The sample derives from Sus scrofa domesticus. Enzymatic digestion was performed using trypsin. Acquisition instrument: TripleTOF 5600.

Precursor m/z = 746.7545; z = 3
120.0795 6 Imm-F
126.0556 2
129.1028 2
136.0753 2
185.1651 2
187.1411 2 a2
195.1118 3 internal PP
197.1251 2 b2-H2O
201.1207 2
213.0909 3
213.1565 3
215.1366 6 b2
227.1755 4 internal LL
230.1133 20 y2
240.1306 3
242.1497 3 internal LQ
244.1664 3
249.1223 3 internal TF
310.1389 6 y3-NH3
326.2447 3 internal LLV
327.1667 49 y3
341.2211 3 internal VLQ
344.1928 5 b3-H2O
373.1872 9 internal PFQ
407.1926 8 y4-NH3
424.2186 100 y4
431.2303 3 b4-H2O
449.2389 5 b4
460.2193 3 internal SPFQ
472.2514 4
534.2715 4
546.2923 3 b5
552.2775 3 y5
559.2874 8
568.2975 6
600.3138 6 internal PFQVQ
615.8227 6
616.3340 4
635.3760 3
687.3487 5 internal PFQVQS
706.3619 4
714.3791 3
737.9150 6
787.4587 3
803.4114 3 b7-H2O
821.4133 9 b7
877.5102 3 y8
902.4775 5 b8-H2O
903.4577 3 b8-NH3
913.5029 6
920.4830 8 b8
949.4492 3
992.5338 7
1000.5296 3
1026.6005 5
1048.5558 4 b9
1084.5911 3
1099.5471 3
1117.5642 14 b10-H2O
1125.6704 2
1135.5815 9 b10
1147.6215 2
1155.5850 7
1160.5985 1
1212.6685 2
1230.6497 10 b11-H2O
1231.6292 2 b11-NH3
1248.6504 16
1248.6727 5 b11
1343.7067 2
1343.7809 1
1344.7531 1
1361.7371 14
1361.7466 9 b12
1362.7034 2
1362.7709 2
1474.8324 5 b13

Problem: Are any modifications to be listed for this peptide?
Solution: No.

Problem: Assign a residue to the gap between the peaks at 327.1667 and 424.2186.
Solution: Spacing 97.0519 -> proline (P), residue mass 97.0528.

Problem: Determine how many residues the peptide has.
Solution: It contains 20 residues.

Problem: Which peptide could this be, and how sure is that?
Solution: LTFSPFQVQSLLLVLQPPPN
Chance of being right: 99%
Other contenders: n/a

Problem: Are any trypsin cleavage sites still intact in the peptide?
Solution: No missed sites.